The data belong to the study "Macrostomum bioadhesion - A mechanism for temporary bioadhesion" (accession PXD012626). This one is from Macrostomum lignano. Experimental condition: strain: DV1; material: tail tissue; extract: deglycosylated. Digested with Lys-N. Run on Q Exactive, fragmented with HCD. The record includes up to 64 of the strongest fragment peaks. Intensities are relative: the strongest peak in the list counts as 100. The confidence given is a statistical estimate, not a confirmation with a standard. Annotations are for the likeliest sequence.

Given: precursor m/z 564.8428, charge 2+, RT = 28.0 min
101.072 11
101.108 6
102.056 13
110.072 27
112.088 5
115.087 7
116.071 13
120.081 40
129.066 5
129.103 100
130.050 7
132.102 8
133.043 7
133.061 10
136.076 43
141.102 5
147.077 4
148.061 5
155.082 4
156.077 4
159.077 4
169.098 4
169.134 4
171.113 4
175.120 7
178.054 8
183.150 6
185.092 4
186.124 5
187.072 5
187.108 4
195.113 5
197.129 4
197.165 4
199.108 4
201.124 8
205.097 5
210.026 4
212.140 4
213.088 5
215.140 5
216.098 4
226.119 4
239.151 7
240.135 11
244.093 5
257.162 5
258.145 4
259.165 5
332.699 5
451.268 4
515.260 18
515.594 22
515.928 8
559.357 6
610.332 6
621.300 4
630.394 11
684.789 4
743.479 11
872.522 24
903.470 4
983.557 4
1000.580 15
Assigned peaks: 559.36 y5, 630.39 y6, 743.48 y7, 872.52 y8, 1000.58 y9, 257.16 b2, 171.11 y2-H2O, 983.56 y9-NH3, 239.15 b2-H2O, 240.14 b2-NH3, 101.11 a1, 101.07 immonium Q, 102.06 immonium E, 112.09 immonium R-NH3
Sequences that fit:
- KQELATLRVA [99%]
Modifications: none | Calculated monoisotopic mass: 1127.6663 Da | Precursor error: +4.2 ppm | Matched intensity: 21% | Bonds covered: 5 of 9 | Source protein: Uncharacterized protein (BOX15_Mlig014543g2, A0A267E4I6) | Observed mass: 1127.671 Da